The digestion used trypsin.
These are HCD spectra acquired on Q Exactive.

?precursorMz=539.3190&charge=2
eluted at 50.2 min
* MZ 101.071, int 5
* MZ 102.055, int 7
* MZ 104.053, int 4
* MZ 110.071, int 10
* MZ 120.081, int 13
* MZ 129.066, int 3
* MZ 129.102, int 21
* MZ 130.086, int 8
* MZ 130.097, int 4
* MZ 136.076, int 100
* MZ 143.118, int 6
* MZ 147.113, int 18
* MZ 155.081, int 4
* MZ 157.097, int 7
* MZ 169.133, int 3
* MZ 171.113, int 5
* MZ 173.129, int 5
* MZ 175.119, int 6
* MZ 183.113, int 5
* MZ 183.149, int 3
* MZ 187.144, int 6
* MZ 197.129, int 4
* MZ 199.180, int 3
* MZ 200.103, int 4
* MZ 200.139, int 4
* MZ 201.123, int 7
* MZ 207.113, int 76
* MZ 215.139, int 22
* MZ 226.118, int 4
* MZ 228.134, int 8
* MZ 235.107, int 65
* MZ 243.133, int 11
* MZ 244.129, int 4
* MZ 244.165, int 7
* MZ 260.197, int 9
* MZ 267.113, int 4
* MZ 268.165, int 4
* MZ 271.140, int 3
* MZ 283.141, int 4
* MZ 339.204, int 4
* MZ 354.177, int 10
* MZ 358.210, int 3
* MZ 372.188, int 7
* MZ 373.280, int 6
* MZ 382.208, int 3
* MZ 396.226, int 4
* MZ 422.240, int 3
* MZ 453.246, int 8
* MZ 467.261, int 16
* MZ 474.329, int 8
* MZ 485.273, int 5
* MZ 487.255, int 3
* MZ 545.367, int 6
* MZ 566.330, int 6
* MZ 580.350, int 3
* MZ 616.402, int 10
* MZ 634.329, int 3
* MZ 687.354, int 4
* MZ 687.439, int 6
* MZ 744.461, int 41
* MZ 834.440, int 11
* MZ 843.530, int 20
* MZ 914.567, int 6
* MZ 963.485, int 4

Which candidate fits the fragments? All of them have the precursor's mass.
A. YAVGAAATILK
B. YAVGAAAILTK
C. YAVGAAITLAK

A (YAVGAAATILK). b and y ions matched in the spectrum: 11 for A, 9 for B and 8 for C.

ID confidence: secure, 99%
Marked peaks: 147.113 (y1); 260.197 (y2); 373.280 (y3); 474.329 (y4); 545.367 (y5); 616.402 (y6); 687.439 (y7); 744.461 (y8); 843.530 (y9); 914.567 (y10); 235.107 (b2); 129.102 (y1-18); 130.086 (y1-17); 207.113 (a2); 101.071 (int GA-28); 129.066 (int GA); 143.118 (int AV-28); 157.097 (int VG); 171.113 (int AV); 187.144 (int TI-28); 197.129 (int TI-18); 200.103 (int GAA); 215.139 (int TI); 226.118 (int AAT-18); 228.134 (int AVG); 244.129 (int AAT); 271.140 (int GAAA); 136.076 (imm Y)